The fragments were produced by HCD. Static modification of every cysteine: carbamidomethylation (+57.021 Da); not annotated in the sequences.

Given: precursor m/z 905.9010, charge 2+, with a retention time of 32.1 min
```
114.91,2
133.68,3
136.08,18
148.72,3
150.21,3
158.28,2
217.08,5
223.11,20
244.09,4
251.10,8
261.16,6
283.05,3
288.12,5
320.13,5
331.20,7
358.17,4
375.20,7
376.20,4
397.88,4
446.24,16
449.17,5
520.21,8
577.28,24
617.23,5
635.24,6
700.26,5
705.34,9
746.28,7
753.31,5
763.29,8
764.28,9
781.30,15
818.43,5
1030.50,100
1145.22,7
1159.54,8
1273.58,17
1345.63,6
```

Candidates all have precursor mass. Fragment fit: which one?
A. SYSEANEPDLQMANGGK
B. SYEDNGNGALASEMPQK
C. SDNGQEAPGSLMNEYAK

A.

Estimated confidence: near certain
Annotated peaks: y10 (1030.50), y6 (577.28), a2 (223.11), immonium Y (136.08), y12 (1273.58), y5 (446.24), b7 (781.30), y7 (705.34), b7-17 (764.28), b2 (251.10), b5-18 (520.21), y11 (1159.54), b7-18 (763.29), y4 (375.20), b6-17 (635.24), y3 (261.16), y8 (818.43), internal SE (217.08), internal SEA (288.12), b3-18 (320.13), a7 (753.31), b4-18 (449.17), y4-17 (358.17)